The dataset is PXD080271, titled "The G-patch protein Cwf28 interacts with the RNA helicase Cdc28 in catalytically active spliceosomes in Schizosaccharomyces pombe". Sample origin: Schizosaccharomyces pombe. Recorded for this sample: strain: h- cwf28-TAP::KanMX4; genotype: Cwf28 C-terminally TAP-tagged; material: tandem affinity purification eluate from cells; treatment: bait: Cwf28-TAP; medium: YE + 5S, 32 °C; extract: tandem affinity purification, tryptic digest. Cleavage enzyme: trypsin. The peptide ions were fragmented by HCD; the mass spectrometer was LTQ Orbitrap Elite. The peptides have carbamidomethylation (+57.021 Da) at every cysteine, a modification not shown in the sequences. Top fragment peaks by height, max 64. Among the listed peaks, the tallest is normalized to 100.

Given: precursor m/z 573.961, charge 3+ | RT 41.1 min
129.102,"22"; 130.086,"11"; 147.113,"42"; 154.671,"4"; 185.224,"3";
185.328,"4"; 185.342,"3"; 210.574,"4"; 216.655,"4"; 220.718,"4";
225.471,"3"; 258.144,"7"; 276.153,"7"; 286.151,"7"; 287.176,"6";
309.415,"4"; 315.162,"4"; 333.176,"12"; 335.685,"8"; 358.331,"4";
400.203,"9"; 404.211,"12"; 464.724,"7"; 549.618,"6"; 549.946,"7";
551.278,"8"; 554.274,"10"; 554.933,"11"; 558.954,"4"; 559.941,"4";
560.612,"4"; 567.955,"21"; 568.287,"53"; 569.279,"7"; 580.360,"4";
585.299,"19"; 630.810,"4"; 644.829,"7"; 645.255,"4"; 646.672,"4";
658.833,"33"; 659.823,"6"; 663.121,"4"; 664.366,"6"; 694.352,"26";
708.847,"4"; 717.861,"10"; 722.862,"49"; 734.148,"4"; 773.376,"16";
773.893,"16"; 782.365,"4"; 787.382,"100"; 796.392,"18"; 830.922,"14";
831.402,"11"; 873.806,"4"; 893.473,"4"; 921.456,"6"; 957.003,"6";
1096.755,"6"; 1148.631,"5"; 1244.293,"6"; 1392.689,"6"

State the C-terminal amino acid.
The residue is lysine (K).

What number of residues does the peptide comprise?
It contains 14 residues.

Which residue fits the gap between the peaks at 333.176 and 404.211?
The difference is 71.035, which corresponds to alanine (A), residue mass 71.037.

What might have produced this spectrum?
REIRDEEQLFAGEK (confident)

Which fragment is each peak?
129.102 = y(1)-H2O; 130.086 = y(1)-NH3; 147.113 = y(1); 258.144 = y(2)-H2O; 276.153 = y(2); 286.151 = b(2); 315.162 = y(3)-H2O; 333.176 = y(3); 335.685 = b(5)^2; 400.203 = b(6)^2; 404.211 = y(4); 464.724 = b(7)^2; 551.278 = y(5); 567.955 = prec-H2O^3; 568.287 = prec-NH3^3; 585.299 = b(9)^2; 658.833 = b(10)^2; 664.366 = y(6); 694.352 = b(11)^2; 708.847 = y(12)-H2O^2; 717.861 = y(12)^2; 722.862 = b(12)^2; 773.376 = y(13)-H2O^2; 782.365 = b(6)-NH3; 787.382 = b(13)^2; 921.456 = y(8)

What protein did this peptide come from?
Pre-mRNA-splicing factor ATP-dependent RNA helicase-like protein cdc28 (cdc28, Q10752), residues 257 to 270.